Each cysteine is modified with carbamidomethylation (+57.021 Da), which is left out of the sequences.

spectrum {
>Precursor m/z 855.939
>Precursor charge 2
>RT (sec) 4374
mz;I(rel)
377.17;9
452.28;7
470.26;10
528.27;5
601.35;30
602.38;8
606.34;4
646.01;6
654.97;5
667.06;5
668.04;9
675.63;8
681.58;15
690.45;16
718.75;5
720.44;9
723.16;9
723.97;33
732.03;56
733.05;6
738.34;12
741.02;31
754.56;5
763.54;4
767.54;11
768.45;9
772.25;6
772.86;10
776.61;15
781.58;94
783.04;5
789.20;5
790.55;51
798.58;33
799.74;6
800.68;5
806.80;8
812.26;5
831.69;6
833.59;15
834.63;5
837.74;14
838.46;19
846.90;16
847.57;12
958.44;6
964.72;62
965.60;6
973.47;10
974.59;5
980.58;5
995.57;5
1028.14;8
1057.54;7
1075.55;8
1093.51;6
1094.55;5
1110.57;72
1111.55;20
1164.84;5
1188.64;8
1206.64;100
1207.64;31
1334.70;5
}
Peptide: DNFKPEELHPTATVL
Confidence in the match: very strong, 99%
Calculated monoisotopic mass: 1709.8625 Da
Intensity explained: 46%
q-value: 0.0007
Organism: Homo sapiens
Order taken from the database: N2-F3, P5-E6, E7-L8, P10-A12
Peaks accounted for: y(11) (1206.64), b(9) (1110.57), b(14)^2 (790.55), y(14)^2 (798.58), b(13)^2 (741.02), y(6) (601.35), b(9) M+1 (1111.55), parent-H2O^2 (846.90), b(12)^2 (690.45), y(8)-H2O (833.59), y(7) (738.34), b(8) (973.47), b(3) (377.17), y(12)^2 (668.04), y(7)-H2O (720.44), y(11)-H2O (1188.64), b(9)-NH3 (1093.51), y(8)-H2O M+1 (834.63), y(9) (980.58), b(9)-NH3 M+1 (1094.55), y(12) (1334.70), b(8) M+1 (974.59)

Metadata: Sample source (organism): Homo sapiens. The sample: method: Orbitrap Fusion Lumos, chymotrypsin digest, CID. The enzyme used for digestion was chymotrypsin. These are CID spectra. Expect fragment mass errors of up to 0.5 m/z.